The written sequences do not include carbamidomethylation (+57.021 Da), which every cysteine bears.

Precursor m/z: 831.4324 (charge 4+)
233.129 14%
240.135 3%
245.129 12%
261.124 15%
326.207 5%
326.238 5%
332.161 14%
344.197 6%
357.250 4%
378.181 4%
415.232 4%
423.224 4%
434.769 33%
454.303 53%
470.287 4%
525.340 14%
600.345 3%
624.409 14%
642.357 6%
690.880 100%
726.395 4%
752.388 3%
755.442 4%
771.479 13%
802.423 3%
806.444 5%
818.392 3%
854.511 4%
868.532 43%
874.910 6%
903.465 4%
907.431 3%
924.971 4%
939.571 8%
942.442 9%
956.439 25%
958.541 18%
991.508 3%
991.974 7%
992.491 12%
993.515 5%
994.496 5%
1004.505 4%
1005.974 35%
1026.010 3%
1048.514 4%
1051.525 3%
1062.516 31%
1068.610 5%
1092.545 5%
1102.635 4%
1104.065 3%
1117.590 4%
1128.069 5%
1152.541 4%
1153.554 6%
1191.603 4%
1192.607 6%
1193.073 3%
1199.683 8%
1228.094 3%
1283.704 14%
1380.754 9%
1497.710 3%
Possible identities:
1) VLLVEHDGMGPGYEHGGYVLPYAPFVAPPLK (prob. 99%)
Chemical formula: C158H232N36O41S | Calculated mass: 3321.6896 Da | Mass error: +3.3 ppm | Explained intensity: 57% | Cleavages seen: 16 of 30 | Source protein: Desaturase (MXAN_2696, Q1D8W0) | Measured neutral mass: 3321.700 Da
What each peak is: y3+ +PLK 357.250 | y4+ +P 454.303 | y5+ +A 525.340 | y6+ +V 624.409 | y7+ +F 771.479 | y8+ +P 868.532 | y8++ 434.769 | y9+ +A 939.571 | y9++ 470.287 | y10+ +Y 1102.635 | y11+ +P 1199.683 | y11++ 600.345 | b7+ 806.444 | b9+ +GM 994.496 | b10+ +G 1051.525 | b14+ 1497.710 | b17++ +HGG 874.910 | b18++ +Y 956.439 | b19++ +V 1005.974 | b20++ +L 1062.516 | b23++ +PYA 1228.094 | internal PY-CO 233.129 | internal PF 245.129 | internal PY 261.124 | internal PYA 332.161 | internal PFV 344.197 | internal APFV 415.232

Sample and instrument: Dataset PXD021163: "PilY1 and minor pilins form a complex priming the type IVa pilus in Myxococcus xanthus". Sample organism: Myxococcus xanthus DK 1622. Recorded for this sample: strain: DK1622 derivative. Proteolysis was carried out with trypsin. Source instrument: Q Exactive.